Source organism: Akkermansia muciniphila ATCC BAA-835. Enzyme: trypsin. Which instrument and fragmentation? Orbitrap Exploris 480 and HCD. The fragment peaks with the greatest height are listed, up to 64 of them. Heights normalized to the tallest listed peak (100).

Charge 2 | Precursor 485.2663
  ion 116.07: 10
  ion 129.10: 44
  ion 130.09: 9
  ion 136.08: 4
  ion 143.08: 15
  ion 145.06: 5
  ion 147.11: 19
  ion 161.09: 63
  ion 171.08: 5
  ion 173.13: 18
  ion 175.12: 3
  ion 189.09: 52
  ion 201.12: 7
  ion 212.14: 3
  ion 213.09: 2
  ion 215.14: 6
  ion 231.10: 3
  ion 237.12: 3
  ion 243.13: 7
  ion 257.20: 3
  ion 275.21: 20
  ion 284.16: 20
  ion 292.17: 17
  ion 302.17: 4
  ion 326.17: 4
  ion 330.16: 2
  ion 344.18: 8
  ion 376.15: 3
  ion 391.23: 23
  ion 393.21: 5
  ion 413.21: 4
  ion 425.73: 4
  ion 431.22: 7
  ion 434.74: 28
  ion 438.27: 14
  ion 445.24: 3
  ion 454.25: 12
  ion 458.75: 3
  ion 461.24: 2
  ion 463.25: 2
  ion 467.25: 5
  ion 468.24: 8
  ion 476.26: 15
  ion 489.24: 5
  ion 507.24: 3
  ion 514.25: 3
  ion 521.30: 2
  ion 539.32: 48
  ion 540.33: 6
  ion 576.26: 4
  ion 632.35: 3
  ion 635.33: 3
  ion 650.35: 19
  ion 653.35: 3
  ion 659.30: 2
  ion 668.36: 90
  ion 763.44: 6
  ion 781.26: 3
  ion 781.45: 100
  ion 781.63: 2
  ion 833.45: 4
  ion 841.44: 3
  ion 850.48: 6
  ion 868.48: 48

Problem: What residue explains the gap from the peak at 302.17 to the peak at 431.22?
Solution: The step is 129.05; glutamate (E) has residue mass 129.04 and matches it.

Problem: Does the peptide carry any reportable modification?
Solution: No modifications to list.

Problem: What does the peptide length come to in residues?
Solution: Its length is 8 residues.

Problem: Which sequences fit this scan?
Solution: TSLETYKK
ID confidence: high

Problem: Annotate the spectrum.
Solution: 147.11 is y1 | 275.21 is y2 | 438.27 is y3 | 539.32 is y4 | 668.36 is y5 | 781.45 is y6 | 391.23 is y6 2+ | 868.48 is y7 | 434.74 is y7 2+ | 189.09 is b2 | 302.17 is b3 | 431.22 is b4 | 129.10 is y1-H2O | 130.09 is y1-NH3 | 257.20 is y2-H2O | 521.30 is y4-H2O | 650.35 is y5-H2O | 326.17 is y5-NH3 2+ | 763.44 is y6-H2O | 425.73 is y7-H2O 2+ | 171.08 is b2-H2O | 284.16 is b3-H2O | 413.21 is b4-H2O | 514.25 is b5-H2O | 161.09 is a2 | 476.26 is precursor-H2O 2+ | 173.13 is int(SL-CO) | 201.12 is int(SL) | 213.09 is int(ET-H2O) | 215.14 is int(LE-CO) | 231.10 is int(ET) | 243.13 is int(LE) | 292.17 is int(YK) | 344.18 is int(LET) | 393.21 is int(TYK) | 507.24 is int(LETY) | 136.08 is immonium Y

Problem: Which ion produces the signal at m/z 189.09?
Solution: m/z 189.09 is identified as b2, representing the first 2 residues (TS), charge 1+.

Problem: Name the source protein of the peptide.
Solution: Thioredoxin domain-containing protein (Amuc_1484, B2UL33), residues 94 to 101.